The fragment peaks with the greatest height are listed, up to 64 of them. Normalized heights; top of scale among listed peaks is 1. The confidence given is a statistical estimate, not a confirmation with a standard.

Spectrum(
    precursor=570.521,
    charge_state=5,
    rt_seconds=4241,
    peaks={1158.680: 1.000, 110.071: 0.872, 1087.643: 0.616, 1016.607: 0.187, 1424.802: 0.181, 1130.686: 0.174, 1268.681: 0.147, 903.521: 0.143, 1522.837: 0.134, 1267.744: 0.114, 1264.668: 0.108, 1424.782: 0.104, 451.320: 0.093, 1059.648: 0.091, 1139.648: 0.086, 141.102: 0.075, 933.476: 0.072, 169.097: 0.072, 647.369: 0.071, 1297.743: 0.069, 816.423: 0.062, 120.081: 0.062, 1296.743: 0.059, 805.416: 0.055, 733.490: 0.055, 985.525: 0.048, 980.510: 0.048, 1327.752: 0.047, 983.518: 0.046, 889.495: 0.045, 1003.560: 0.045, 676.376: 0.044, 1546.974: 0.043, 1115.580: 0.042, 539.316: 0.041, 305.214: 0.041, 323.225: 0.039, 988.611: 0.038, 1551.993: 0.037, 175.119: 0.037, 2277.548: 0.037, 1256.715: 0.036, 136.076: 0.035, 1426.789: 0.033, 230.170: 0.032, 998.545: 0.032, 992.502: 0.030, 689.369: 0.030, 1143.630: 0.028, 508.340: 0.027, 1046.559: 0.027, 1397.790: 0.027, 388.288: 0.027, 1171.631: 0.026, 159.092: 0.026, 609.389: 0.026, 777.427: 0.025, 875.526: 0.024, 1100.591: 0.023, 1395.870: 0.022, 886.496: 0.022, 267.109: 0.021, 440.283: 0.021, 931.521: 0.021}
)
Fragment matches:
m/z 451.320: y1
m/z 508.340: y2
m/z 609.389: y3
m/z 1143.630: y8
m/z 1256.715: y9
m/z 1327.752: y10
m/z 1424.802: y11
m/z 777.427: y12++
m/z 903.521: b5
m/z 1016.607: b6
m/z 1087.643: b7
m/z 1158.680: b8
m/z 1424.782: b10
m/z 998.545: y7-NH3
m/z 886.496: b5-NH3
m/z 875.526: a5
m/z 988.611: a6
m/z 1059.648: a7
m/z 1130.686: a8
m/z 141.102: PA-CO internal
m/z 169.097: PA internal
m/z 267.109: HE internal
m/z 110.071: Imm-H
m/z 305.214: cleaved tag
Top hit: [+304.2071]-RLEAELAAHEPAIQGVLDTGK[+304.2071], carrying a sodium ion in place of a proton (+21.982 Da) at an undetermined site
P(correct): 90%
Not ruled out: none

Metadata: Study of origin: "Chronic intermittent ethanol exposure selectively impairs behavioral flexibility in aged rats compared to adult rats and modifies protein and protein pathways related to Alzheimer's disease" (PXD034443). Species sampled: Rattus norvegicus. The sample: material: hippocampus; time: young adult (8 weeks old at start); tmt mix: ethanol gavage and water gavage rats; fraction: 22. Protease: trypsin. Instrument used: Q Exactive HF.